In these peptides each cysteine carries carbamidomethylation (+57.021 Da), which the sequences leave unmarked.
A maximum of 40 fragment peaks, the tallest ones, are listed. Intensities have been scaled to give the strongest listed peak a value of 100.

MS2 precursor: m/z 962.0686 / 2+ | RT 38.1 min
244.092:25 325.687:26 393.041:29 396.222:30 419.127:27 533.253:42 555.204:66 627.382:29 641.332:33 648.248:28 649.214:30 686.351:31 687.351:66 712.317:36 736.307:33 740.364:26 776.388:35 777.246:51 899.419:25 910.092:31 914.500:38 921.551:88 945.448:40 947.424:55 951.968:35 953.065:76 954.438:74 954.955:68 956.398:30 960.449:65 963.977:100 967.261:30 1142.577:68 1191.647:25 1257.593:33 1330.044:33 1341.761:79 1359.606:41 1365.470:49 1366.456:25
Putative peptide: AIQLRPLEPAPIQHLAR
Chance of being right: 0.60
Close rivals: -
Fragment assignments: {"921.551": "b8", "953.065": "precursor-H2O(2+)", "1341.761": "y12"}

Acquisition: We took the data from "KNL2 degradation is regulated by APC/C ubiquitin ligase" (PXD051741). The sample was taken from Arabidopsis thaliana. Recorded for this sample: extract: IgG bead affinity purification, in-gel tryptic digest. The digest was prepared with trypsin. These spectra were measured on maXis.